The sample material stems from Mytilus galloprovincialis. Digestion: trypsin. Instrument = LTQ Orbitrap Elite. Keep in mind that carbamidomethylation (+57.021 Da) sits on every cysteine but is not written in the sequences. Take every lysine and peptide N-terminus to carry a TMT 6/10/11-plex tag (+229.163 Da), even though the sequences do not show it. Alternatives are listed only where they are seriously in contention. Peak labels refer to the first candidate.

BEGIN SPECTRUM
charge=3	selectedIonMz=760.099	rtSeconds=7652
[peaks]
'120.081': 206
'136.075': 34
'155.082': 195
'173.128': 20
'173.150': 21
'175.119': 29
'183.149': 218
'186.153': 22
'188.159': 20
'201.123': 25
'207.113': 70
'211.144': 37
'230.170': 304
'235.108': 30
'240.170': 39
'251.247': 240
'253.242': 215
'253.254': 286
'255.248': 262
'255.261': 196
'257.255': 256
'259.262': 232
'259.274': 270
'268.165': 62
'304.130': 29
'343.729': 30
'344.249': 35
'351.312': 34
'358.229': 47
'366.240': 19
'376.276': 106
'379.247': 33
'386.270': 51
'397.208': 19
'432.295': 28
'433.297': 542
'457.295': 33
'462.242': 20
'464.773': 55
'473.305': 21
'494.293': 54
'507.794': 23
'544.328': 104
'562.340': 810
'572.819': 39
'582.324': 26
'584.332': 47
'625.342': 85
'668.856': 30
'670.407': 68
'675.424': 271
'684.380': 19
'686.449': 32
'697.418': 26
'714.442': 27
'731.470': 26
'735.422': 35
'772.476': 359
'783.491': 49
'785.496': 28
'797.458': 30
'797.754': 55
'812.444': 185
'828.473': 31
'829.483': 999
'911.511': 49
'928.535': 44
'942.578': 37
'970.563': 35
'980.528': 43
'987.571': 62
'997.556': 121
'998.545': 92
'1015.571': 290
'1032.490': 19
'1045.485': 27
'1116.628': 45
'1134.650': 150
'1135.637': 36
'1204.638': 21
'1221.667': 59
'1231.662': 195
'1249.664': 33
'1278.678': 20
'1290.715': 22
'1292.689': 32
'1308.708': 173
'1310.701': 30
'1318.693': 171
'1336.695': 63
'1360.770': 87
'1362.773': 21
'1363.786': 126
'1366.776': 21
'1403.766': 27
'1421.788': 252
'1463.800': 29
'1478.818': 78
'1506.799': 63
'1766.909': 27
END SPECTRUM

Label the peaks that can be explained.
376.276 is y1, 433.297 is y2, 562.340 is y3, 675.424 is y4, 772.476 is y5, 942.578 is y7, 1116.628 is y9, 386.270 is b1, 473.305 is b2, 714.442 is b4, 829.483 is b5, 928.535 is b6, 464.773 is b6²⁺, 1015.571 is b7, 1249.664 is b9, 625.342 is b9²⁺, 1336.695 is b10, 668.856 is b10²⁺, 1506.799 is b12, 544.328 is y3-H2O, 584.332 is b3-NH3, 697.418 is b4-NH3, 812.444 is b5-NH3, 911.511 is b6-NH3, 997.556 is b7-H2O, 998.545 is b7-NH3, 572.819 is b8-H2O²⁺, 1231.662 is b9-H2O, 1318.693 is b10-H2O, 686.449 is a4, 987.571 is a7, 1308.708 is a10, 1478.818 is a12, 155.082 is internal-GP, 173.128 is internal-SL-CO, 183.149 is internal-PI-CO, 201.123 is internal-SL, 207.113 is internal-SF-CO, 211.144 is internal-PI, 235.108 is internal-SF, 268.165 is internal-LGP, 397.208 is internal-GPIE, 120.081 is Imm-F, 230.170 is intact tag

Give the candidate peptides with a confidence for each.
RSQLDVSFSSLGPIEGK
Probability: 99%
Not ruled out: -

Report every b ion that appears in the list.
b1, b2, b4, b5, b6, b7, b9, b10 and b12.